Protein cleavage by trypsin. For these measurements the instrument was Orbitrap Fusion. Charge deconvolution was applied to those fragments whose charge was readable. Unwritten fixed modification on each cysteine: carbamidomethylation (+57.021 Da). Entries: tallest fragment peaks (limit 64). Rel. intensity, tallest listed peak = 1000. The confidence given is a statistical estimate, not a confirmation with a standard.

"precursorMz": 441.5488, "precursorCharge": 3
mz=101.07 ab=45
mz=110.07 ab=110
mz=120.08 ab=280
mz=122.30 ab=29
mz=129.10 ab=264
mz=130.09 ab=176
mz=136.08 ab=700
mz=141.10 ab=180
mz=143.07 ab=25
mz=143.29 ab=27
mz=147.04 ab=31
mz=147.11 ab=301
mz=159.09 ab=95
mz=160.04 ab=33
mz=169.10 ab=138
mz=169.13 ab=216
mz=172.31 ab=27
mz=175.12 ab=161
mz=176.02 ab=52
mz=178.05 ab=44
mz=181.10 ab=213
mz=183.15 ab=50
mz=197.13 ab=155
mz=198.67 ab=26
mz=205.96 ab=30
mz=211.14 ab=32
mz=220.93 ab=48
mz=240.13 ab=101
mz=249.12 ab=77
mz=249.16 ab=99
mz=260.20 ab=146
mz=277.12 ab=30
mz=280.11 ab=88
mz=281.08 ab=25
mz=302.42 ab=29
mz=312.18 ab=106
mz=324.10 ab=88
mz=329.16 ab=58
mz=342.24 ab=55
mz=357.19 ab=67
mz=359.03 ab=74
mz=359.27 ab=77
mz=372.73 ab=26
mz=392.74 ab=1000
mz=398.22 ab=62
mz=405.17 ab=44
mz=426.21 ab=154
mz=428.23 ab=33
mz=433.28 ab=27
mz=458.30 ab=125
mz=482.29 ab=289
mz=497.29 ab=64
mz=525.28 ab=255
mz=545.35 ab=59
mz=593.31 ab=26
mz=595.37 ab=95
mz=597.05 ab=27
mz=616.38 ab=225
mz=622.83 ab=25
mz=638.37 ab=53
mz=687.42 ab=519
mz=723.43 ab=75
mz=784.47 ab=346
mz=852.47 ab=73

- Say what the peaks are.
  Y immonium (136.08), y4 (482.29), F immonium (120.08), y1 (175.12), H immonium (110.07), y2 (312.18), y5 (595.37), b2 (324.10), y6 (723.43), y7 (852.47), Q immonium (101.07)

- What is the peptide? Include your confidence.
  1. YCFEQLGLHR (99%)

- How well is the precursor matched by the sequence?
  The theoretical value, m/z 441.5485, yields a relative error of +0.6 ppm.

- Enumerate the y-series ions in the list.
  y1, y2, y4, y5, y6 and y7.

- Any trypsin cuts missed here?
  It has none.

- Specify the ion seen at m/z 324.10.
  m/z 324.10 is assigned as b2, that is, the first 2 residues (YC), charge 1+.